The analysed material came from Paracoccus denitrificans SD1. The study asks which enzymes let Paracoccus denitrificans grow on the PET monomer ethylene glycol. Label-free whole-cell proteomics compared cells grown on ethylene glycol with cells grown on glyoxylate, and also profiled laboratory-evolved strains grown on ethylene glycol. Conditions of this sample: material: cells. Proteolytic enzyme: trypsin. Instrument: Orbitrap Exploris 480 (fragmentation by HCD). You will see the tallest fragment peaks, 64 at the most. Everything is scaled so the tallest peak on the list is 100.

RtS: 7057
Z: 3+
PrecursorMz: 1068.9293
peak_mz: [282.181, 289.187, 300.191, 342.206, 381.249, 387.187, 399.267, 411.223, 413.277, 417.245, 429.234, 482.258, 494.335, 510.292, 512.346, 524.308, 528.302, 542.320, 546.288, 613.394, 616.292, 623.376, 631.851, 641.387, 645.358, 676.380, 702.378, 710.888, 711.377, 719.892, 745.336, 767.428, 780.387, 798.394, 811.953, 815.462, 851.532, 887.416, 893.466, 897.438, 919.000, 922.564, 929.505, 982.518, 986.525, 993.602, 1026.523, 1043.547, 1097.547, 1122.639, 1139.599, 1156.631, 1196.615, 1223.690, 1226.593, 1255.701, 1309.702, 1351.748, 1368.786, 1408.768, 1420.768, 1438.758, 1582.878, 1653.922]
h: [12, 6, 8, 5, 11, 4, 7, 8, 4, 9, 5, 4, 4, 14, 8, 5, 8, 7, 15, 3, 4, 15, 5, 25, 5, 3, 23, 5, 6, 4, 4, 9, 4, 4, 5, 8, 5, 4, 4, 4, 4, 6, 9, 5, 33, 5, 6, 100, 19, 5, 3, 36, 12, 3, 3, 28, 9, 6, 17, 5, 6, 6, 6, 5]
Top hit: VLSVLEPIAAETGASLADVIVLGGNLGVEQAAK - 99%
Elemental formula: C142H242N36O47; Theoretical neutral mass: 3203.7653 Da; Error: +0.2 ppm; Bonds covered: 22 of 32; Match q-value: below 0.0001; Protein's organism: Paracoccus denitrificans; Neutral mass: 3203.766 Da
Ion assignments:
ion	m/z
b3-H2O	282.181
y3	289.187
b3	300.191
b4-H2O	381.249
int. SLAD	387.187
int. EPIA	411.223
int. LSVL	413.277
y4	417.245
int. SVLE	429.234
int. PIAAE	482.258
b5-H2O	494.335
b5	512.346
y5	546.288
a6	613.394
b6-H2O	623.376
b6	641.387
y6	645.358
y14-NH3 2+	676.380
y7	702.378
y8	815.462
y19-NH3 2+	919.000
b9	922.564
y9	929.505
y10	986.525
b10	993.602
y11-NH3	1026.523
y11	1043.547
b11	1122.639
y12-NH3	1139.599
y12	1156.631
b12	1223.690
y13	1255.701
b14	1351.748
y14	1368.786
b15-H2O	1420.768
y16	1582.878
y17	1653.922